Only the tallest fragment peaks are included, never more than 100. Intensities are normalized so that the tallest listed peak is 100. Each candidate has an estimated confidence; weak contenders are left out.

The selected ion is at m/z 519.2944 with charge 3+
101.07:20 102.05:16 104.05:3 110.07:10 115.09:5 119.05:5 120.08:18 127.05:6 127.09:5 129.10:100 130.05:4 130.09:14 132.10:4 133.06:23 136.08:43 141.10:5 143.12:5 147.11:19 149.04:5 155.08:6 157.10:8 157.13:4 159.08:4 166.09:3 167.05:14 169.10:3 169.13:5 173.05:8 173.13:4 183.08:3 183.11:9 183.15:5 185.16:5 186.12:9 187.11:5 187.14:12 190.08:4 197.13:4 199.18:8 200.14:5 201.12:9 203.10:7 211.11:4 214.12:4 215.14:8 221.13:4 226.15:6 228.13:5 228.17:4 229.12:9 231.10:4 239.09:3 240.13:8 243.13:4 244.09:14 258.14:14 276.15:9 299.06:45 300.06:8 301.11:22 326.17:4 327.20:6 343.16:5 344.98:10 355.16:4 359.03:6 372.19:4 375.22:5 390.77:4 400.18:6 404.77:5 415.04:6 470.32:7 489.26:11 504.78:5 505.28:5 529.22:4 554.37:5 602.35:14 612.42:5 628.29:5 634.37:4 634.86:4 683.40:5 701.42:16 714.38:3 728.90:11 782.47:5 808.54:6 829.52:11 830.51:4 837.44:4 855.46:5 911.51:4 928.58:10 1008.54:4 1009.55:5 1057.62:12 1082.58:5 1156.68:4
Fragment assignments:
* 147.11 = y1
* 276.15 = y2
* 375.22 = y3
* 489.26 = y4
* 602.35 = y5
* 701.42 = y6
* 829.52 = y7
* 928.58 = y8
* 1057.62 = y9
* 1156.68 = y10
* 728.90 = y13(2+)
* 157.10 = b2
* 400.18 = b4
* 628.29 = b6
* 855.46 = b8
* 130.09 = y1-NH3
* 258.14 = y2-H2O
* 683.40 = y6-H2O
* 634.37 = y11-NH3(2+)
* 837.44 = b8-H2O
* 129.10 = a2
* 372.19 = a4
* 301.11 = int. GDQ
* 327.20 = int. VIN
* 343.16 = int. DQV
* 101.07 = imm Q
* 102.05 = imm E
Likeliest peptide: VGDQVEVKVINVEK, probability 99%
Mods: none; Elemental formula: C68H118N18O23; Precursor error: -0.2 ppm; Bond coverage: 12 of 13; Taxon: Bacillus subtilis

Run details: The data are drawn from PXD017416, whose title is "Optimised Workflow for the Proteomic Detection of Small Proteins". Sample: Bacillus subtilis subsp. subtilis str. 168. Proteolysis: trypsin. Precursor fragmentation: HCD.